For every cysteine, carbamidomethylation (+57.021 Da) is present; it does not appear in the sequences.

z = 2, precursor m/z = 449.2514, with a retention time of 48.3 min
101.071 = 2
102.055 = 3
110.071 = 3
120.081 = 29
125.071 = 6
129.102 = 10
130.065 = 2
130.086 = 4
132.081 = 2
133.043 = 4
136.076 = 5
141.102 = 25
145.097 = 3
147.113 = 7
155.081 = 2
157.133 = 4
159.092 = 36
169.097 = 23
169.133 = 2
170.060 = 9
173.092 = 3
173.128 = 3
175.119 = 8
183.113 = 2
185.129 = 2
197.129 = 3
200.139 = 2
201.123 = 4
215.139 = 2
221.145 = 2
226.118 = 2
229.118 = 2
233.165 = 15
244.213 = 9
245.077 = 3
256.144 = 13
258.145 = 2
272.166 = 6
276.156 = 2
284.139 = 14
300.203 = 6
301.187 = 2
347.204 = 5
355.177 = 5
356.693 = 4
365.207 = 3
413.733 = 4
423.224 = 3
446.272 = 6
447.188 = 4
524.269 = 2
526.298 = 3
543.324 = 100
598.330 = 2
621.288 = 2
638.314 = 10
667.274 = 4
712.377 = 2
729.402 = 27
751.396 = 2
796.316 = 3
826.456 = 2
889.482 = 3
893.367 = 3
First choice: APWPVTAR (99%)
Modified residues: none
Chemical formula: C42H64N12O10
Calculated mass: 896.4868 Da
Mass error: +1.6 ppm
Share of listed intensity explained: 63%
Cleavages seen: 6 of 7
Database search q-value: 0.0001
Protein: START domain-containing protein (EHI_080260, C4M8Y1)
Protein positions: 115-122
Order not shown by the fragments: T6-A7
Fragment annotation:
101.071 = 2 "?"
102.055 = 3 "?"
110.071 = 3 "?"
120.081 = 29 "?"
125.071 = 6 "?"
129.102 = 10 "?"
130.065 = 2 "?"
130.086 = 4 "?"
132.081 = 2 "?"
133.043 = 4 "?"
136.076 = 5 "?"
141.102 = 25 "a2"
145.097 = 3 "int(TA-CO)"
147.113 = 7 "?"
155.081 = 2 "int(TA-H2O)"
157.133 = 4 "?"
159.092 = 36 "immonium W"
169.097 = 23 "b2"
169.133 = 2 "int(PV-CO)"
170.060 = 9 "?"
173.092 = 3 "int(TA)"
173.128 = 3 "int(VT-CO)"
175.119 = 8 "y1"
183.113 = 2 "int(VT-H2O)"
185.129 = 2 "?"
197.129 = 3 "int(PV)"
200.139 = 2 "?"
201.123 = 4 "int(VT)"
215.139 = 2 "?"
221.145 = 2 "?"
226.118 = 2 "?"
229.118 = 2 "?"
233.165 = 15 "?"
244.213 = 9 "?"
245.077 = 3 "?"
256.144 = 13 "int(PW-CO)"
258.145 = 2 "?"
272.166 = 6 "y5²⁺"
276.156 = 2 "?"
284.139 = 14 "int(PW)"
300.203 = 6 "?"
301.187 = 2 "?"
347.204 = 5 "y3"
355.177 = 5 "b3"
356.693 = 4 "y6-NH3²⁺"
365.207 = 3 "y6²⁺"
413.733 = 4 "y7²⁺"
423.224 = 3 "?"
446.272 = 6 "y4"
447.188 = 4 "?"
524.269 = 2 "?"
526.298 = 3 "y5-NH3"
543.324 = 100 "y5"
598.330 = 2 "?"
621.288 = 2 "?"
638.314 = 10 "?"
667.274 = 4 "?"
712.377 = 2 "y6-NH3"
729.402 = 27 "y6"
751.396 = 2 "?"
796.316 = 3 "?"
826.456 = 2 "y7"
889.482 = 3 "?"
893.367 = 3 "?"

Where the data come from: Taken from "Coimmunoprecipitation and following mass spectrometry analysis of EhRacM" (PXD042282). Biological source: Entamoeba histolytica HM-1:IMSS. Sample details: strain: HM-1:IMSS; material: trophozoites; genotype: empty vector (pEhEx-HA mock); treatment: DSP crosslinking; medium: BIS medium; extract: anti-HA co-immunoprecipitation eluate. Proteins were cut into peptides with trypsin. Spectrometer: Orbitrap Fusion Lumos.